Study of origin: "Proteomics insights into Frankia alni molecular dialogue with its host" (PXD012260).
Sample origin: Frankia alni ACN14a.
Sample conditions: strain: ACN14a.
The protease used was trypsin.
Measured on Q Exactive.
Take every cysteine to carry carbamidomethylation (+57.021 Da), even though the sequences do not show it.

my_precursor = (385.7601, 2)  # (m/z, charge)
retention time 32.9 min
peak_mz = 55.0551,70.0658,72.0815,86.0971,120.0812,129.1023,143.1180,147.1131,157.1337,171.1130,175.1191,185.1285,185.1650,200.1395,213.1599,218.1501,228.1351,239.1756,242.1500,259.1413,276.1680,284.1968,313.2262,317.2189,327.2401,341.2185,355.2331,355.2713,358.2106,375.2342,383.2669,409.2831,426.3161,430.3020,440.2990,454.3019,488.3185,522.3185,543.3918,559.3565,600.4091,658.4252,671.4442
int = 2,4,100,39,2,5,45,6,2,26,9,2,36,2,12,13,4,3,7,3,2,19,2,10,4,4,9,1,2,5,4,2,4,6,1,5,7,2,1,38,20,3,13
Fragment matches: {"147.1131": "y1 +K", "218.1501": "y2 +A", "317.2189": "y3 +V", "430.3020": "y4 +L", "543.3918": "y5 +L", "600.4091": "y6 +G", "671.4442": "y7 +A", "171.1130": "b2 +VA", "228.1351": "b3 +G", "341.2185": "b4 +L", "454.3019": "b5 +L", "129.1023": "y1-H2O", "143.1180": "a2", "200.1395": "a3", "313.2262": "a4", "242.1500": "AGL internal", "355.2331": "AGLL internal", "383.2669": "GLLV internal", "72.0815": "imm. V", "86.0971": "imm. L/I"}
Interpretation: VAGLLVAK, probability 99%
Modified residues: none
Molecular formula: C36H67N9O9
Error: -0.7 ppm
Matched intensity: 66%
Bond coverage: 7 of 7
From protein: Methionine aminopeptidase (map, Q0RRP9)
Observed mass: 769.506 Da
Residues the ladder does not order: none
Likely also present: LVALVTR, 2+, precursor 386.26. Ions: y1 175.1191, b2 213.1599, y2 276.1680, b3 284.1968, y3 375.2342, y4 488.3185, y5 559.3565, y6 658.4252